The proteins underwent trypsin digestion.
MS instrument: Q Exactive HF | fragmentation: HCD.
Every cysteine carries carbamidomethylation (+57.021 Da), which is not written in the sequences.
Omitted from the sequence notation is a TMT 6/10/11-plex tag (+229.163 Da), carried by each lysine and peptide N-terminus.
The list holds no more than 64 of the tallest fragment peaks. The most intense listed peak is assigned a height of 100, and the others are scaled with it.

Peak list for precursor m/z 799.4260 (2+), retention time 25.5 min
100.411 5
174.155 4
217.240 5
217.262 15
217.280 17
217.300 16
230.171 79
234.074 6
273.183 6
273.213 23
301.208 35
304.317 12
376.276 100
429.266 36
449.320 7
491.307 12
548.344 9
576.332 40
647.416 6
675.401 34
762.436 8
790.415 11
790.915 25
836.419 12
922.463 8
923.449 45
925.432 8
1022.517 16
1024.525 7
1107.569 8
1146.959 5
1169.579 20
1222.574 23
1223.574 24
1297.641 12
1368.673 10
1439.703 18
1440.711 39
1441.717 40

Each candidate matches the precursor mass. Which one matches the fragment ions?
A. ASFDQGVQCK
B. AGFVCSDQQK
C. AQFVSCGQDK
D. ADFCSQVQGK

Candidate C. b and y ions that find a matching peak: 4 for A, 4 for B, 14 for C and 4 for D.

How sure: secure
Labelled peaks: 376.276: y1 +K; 491.307: y2 +D; 836.419: y5 +CGQ; 923.449: y6 +S; 1022.517: y7 +V; 1169.579: y8 +F; 1297.641: y9 +Q; 301.208: b1 +A; 429.266: b2 +Q; 576.332: b3 +F; 675.401: b4 +V; 762.436: b5 +S; 922.463: b6 +C; 1222.574: b9 +GQD; 273.213: a1; 548.344: a3; 790.415: p-H2O^2; 790.915: p-NH3^2; 230.171: whole tag; 1223.574: b9 M+1